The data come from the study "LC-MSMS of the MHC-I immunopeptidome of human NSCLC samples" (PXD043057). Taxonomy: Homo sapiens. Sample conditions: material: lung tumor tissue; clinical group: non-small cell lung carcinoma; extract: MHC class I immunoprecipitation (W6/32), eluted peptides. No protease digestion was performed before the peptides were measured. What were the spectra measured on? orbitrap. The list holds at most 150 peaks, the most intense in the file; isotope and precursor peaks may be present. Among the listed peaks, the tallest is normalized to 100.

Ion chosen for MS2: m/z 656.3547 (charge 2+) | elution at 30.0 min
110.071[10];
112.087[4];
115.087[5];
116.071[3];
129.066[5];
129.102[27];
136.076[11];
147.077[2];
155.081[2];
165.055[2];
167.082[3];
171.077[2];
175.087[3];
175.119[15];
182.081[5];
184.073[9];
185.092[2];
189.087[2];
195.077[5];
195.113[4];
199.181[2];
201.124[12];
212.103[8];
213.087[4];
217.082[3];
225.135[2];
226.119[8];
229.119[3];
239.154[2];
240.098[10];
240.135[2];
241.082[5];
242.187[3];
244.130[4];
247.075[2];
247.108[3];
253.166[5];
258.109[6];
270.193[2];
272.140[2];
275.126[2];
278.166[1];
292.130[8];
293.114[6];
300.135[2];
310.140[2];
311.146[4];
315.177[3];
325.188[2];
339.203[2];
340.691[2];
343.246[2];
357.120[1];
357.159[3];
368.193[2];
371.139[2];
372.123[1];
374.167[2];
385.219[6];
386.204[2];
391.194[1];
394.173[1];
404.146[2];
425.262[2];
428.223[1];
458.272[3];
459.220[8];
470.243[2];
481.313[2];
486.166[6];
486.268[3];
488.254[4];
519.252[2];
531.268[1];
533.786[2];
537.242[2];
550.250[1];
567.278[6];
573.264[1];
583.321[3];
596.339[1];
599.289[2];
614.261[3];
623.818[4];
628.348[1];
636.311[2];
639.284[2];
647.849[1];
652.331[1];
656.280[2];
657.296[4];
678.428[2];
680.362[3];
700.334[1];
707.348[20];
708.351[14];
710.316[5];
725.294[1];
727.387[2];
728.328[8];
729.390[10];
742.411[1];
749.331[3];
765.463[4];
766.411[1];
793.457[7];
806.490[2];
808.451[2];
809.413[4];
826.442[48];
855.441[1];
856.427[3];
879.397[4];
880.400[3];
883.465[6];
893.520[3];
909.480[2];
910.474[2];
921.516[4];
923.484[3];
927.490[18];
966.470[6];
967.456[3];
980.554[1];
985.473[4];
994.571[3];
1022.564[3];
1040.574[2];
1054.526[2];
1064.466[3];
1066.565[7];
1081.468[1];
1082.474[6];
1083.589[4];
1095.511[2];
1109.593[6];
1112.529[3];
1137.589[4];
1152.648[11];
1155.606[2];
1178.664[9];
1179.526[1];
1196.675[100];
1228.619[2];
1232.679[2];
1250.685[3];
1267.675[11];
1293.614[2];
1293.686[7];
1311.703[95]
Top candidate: DIRTPPLQSER
Reliability: 99%
Chemical formula: C55H94N18O19
Share of listed intensity explained: 47%
Bonds covered: 9 of 10
Protein: Fizzy-related protein homolog (FZR1, Q9UM11)
Taxon: Homo sapiens
Neutral mass: 1310.695 Da
What each peak is:
m/z 112.087: imm(R-NH3)
m/z 175.119: y1
m/z 201.124: a2
m/z 229.119: b2
m/z 339.203: internal-PLQ
m/z 340.691: b6++
m/z 368.193: b3-NH3
m/z 374.167: y3-NH3
m/z 385.219: b3
m/z 391.194: y3
m/z 458.272: a4
m/z 486.268: b4
m/z 519.252: y4
m/z 533.786: y9-NH3++
m/z 583.321: b5
m/z 652.331: internal-PPLQSE
m/z 729.390: y6
m/z 765.463: a7
m/z 793.457: b7
m/z 809.413: y7-NH3
m/z 826.442: y7
m/z 893.520: a8
m/z 909.480: y8-H2O
m/z 921.516: b8
m/z 927.490: y8
m/z 1066.565: y9-NH3
m/z 1083.589: y9
m/z 1109.593: a10
m/z 1137.589: b10
m/z 1178.664: y10-H2O
m/z 1196.675: y10
m/z 1311.703: precursor
Probably co-isolated: QEMDKLKEQY [z=2] - y1 182.081, b2 258.109, y2 310.140, y4 567.278, y5 680.362, y7 923.484, y8 1054.526